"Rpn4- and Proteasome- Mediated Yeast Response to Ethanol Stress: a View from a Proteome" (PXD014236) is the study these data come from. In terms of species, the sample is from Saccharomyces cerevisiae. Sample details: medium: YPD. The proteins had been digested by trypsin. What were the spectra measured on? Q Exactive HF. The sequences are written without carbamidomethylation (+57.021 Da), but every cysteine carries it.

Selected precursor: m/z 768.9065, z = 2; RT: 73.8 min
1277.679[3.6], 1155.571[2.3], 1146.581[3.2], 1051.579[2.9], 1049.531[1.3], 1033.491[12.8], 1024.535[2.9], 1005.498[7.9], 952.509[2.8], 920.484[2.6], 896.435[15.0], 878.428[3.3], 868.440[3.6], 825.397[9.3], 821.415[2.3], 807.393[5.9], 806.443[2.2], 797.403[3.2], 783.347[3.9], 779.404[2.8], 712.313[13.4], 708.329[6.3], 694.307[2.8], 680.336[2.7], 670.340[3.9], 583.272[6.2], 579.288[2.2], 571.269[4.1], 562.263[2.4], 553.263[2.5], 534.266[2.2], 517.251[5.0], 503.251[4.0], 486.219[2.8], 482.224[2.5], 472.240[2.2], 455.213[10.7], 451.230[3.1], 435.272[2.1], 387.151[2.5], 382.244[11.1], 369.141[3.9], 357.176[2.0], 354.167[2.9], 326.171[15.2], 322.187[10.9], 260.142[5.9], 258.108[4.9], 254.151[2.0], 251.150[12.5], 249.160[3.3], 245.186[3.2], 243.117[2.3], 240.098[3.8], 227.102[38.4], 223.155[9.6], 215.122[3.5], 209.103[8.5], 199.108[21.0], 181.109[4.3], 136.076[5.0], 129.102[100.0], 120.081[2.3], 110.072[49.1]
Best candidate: MKPEVEQELAHIL
Confidence: 0.60
Explained peaks:
  245.186 y2
  382.244 y3
  952.509 y8
  1051.579 y9
  1277.679 y11
  260.142 b2
  1155.571 b10
  435.272 y4-H2O
  806.443 y7-NH3
  243.117 b2-NH3
  110.072 imm(H)